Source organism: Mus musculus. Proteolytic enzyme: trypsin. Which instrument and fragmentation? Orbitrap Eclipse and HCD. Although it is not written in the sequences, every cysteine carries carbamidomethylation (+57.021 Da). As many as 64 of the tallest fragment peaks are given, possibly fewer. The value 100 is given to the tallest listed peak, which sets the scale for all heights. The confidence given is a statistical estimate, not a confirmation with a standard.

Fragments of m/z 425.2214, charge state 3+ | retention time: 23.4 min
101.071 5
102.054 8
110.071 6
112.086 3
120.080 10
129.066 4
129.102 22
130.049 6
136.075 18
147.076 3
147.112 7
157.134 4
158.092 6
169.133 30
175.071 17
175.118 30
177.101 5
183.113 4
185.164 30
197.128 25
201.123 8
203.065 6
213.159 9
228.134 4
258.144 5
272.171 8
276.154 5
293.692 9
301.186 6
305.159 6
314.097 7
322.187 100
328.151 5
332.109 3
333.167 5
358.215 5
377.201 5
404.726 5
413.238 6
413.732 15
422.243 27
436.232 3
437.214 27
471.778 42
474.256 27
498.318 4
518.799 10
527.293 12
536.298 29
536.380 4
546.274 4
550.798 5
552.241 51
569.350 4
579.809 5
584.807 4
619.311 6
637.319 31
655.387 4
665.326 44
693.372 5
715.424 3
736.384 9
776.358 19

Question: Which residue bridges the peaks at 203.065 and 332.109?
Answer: The difference is 129.044, which corresponds to glutamate (E), residue mass 129.043.

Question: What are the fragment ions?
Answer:
immonium Q 101.071
immonium E 102.054
immonium R-NH3 112.086
y1-NH3 158.092
a2 175.071
y1 175.118
b2 203.065
y5++ 293.692
b3-H2O 314.097
b3 332.109
y6++ 358.215
y7-H2O++ 413.238
y7-NH3++ 413.732
y7++ 422.243
y8++ 471.778
y4-NH3 498.318
y9-H2O++ 527.293
y9++ 536.298
y5-NH3 569.350
y10++ 579.809
y6 715.424

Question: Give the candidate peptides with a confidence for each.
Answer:
* DSEVQEAALRR, probability 99%
Probably co-isolated: IVYPTEK, 2+, precursor 425.24. Ions: y1 147.112, b2 213.159, y2 276.154, y3 377.201, y4 474.256, y5 637.319, y6 736.384